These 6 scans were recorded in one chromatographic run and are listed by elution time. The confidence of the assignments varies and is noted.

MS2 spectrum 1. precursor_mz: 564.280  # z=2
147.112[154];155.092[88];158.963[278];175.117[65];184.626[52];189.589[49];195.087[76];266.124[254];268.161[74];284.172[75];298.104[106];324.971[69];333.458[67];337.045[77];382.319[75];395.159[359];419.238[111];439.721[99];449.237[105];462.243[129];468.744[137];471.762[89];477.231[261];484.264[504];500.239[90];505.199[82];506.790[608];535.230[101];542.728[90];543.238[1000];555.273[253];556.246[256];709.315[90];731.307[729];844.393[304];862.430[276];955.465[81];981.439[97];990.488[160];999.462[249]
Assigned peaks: y1 = 147.112, y2 = 284.172, y7 = 862.430, y8 = 990.488, b2 = 266.124, b6 = 731.307, b7 = 844.393, b8 = 981.439, prec-H2O^2 = 555.273
Ranking: {"HQQLSDLHK plus a sodium ion in place of a proton (+21.982 Da), site not determined": "good, 90%"}

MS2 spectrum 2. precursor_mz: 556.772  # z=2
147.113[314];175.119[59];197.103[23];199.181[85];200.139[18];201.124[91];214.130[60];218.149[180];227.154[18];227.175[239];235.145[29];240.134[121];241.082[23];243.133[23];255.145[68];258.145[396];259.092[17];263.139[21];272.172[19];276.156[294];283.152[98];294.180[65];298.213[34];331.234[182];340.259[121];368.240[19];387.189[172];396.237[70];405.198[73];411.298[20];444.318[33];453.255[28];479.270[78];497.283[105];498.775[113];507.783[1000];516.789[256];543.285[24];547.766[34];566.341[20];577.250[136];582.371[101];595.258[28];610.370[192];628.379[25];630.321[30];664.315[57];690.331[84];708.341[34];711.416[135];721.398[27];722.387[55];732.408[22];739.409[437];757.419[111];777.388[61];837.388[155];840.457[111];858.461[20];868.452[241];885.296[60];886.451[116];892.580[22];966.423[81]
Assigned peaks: y1 = 147.113, y2 = 276.156, y3 = 405.198, y6 = 732.408, b2 = 214.130, b5 = 595.258, b6 = 708.341, b7 = 837.388, b8 = 966.423, y2-H2O = 258.145, y3-H2O = 387.189, y8-H3PO4 = 858.461, b2-NH3 = 197.103, b3-H3PO4 = 283.152, b4-H3PO4 = 396.237, b5-H3PO4 = 497.283, b5-H2O = 577.250, b6-H3PO4 = 610.370, b6-H2O = 690.331, b7-H3PO4 = 739.409, b8-H3PO4 = 868.452, prec-H3PO4^2 = 507.783, prec-H2O^2 = 547.766, internal EE-H2O = 241.082, internal LE = 243.133, internal EE = 259.092
Ranking: {"RGS[Phospho]LTLEEK": "firm, 99%"}
Chemical formula: C43H78N13O19P
Bond coverage: 6 of 8

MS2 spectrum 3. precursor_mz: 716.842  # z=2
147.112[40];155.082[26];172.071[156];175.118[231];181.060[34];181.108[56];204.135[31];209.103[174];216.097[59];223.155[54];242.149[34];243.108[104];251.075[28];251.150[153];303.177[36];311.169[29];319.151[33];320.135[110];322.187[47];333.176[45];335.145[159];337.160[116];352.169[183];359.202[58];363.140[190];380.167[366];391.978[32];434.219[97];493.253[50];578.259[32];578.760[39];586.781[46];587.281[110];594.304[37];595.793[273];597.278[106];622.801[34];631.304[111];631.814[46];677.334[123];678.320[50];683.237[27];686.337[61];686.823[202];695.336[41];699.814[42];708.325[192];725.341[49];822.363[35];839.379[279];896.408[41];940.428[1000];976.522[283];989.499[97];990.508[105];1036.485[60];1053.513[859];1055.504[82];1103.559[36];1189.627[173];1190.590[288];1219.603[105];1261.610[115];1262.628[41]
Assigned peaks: y1 = 175.118, y2 = 303.177, y3 = 434.219, y4 = 597.278, y5 = 725.341, y6 = 839.379, y7 = 940.428, y8 = 1053.513, y9 = 1190.590, y9^2 = 595.793, y10 = 1261.610, y10^2 = 631.304, b1 = 172.071, b2 = 243.108, b3 = 380.167, b4 = 493.253, b5 = 594.304, y6-NH3 = 822.363, y8-NH3 = 1036.485, y9-H2O^2 = 586.781, y9-NH3^2 = 587.281, y10-NH3^2 = 622.801, b3-NH3 = 363.140, a3 = 352.169, prec-NH3^2 = 708.325, internal AH-CO = 181.108, internal AH = 209.103, internal TN = 216.097, internal HL-CO = 223.155, internal HL = 251.150, internal AHL = 322.187
Ranking: {"[Carbamyl]-QAHLTNQYMQR": "good, 90%"}
Chemical formula: C59H93N21O19S
Bond coverage: 10 of 10

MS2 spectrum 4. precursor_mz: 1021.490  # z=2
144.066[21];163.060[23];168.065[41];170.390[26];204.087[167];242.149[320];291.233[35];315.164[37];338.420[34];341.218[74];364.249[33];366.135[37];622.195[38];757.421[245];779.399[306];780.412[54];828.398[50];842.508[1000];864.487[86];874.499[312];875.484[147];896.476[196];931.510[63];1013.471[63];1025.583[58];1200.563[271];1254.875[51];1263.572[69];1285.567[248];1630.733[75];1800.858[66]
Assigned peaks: y7 = 757.421, y14 = 1630.733, b2 = 242.149, b3 = 341.218, b11 = 1285.567, y3-NH3 = 315.164
Ranking: {"LQVASDENYKDPTNLQGK with a sodium ion in place of a proton (+21.982 Da); the site is not settled": "tentative, 40%"}

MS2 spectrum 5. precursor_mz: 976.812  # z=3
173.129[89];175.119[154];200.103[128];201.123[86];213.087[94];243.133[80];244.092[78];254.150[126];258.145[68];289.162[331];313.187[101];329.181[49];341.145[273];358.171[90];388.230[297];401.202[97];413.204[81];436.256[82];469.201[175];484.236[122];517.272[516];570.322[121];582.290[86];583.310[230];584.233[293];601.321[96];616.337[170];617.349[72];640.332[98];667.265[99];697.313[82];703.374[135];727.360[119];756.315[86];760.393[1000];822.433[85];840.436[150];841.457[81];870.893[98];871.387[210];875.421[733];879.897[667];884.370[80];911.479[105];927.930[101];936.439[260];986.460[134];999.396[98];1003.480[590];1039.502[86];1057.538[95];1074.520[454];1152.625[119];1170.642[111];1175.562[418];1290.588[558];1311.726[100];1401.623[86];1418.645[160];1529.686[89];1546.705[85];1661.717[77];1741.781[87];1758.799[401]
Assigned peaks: y1 = 175.119, y2 = 289.162, y3 = 388.230, y4 = 517.272, y5 = 616.337, y6 = 703.374, y7 = 760.393, y8 = 875.421, y9 = 1003.480, y10 = 1074.520, y11 = 1175.562, y12 = 1290.588, y13 = 1418.645, y14 = 1546.705, y16 = 1758.799, y16^2 = 879.897, y17^2 = 936.439, b4 = 401.202, b6 = 601.321, b12 = 1170.642, y9-NH3 = 986.460, y13-NH3 = 1401.623, y14-NH3 = 1529.686, y16-H2O^2 = 870.893, y16-NH3^2 = 871.387, y17-NH3^2 = 927.930, b3-H2O = 254.150, b5-H2O = 484.236, b6-H2O = 583.310, b7-H2O = 640.332, b8-H2O = 727.360, b9-H2O = 840.436, b10-H2O = 911.479, b12-H2O = 1152.625, internal SL-CO = 173.129, internal AQ = 200.103, internal SL = 201.123, internal PD = 213.087, internal LE = 243.133, internal DQ = 244.092, internal TVG = 258.145, internal LAQ = 313.187, internal GSLA = 329.181, internal PDQ = 341.145, internal PDQQ = 469.201, internal PDQQD = 584.233
Ranking: {"ASLETVGSLAQLPDQQDTAQDGSVEVNR": "firm, 99%"}
Chemical formula: C120H198N36O49
Bond coverage: 18 of 27

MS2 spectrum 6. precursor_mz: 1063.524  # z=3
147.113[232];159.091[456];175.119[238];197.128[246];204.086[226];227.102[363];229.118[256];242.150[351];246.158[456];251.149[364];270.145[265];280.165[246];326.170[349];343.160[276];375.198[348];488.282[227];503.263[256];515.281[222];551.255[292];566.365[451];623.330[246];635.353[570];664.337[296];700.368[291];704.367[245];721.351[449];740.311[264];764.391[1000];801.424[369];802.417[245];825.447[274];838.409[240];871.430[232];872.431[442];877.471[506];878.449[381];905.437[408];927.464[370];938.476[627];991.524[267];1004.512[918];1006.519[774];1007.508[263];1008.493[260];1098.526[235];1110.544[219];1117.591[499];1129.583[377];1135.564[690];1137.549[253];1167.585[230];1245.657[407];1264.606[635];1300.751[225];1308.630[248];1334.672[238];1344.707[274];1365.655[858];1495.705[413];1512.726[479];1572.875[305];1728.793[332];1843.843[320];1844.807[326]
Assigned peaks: y1 = 175.119, y2 = 246.158, y3 = 375.198, y4 = 488.282, y5 = 635.353, y6 = 764.391, y7 = 877.471, y8 = 1006.519, y9 = 1135.564, y10 = 1264.606, y11 = 1365.655, y12 = 1512.726, y14 = 1728.793, y15 = 1843.843, b2 = 251.149, b6 = 704.367, b8 = 905.437, b9 = 1004.512, b10 = 1117.591, b11 = 1245.657, b11^2 = 623.330, b12 = 1344.707, b15^2 = 838.409, y12-NH3 = 1495.705, internal DL = 229.118, internal LQ = 242.150, internal PDL = 326.170, internal QVD = 343.160
Ranking: {"LHPDLQSNVLQVDSEFTEEEIEFLEAR selected as M+1": "firm, 99%"}
Chemical formula: C140H215N35O50
Bond coverage: 20 of 26

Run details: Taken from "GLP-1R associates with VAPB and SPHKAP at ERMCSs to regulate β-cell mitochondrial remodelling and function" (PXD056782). Species sampled: Rattus norvegicus. The sample: material: beta cell line (insulinoma cells); extract: anti-FLAG co-immunoprecipitate, on-bead tryptic digest. Enzymatic digestion was performed using trypsin. The mass spectrometer used was Q Exactive, with HCD as the fragmentation method.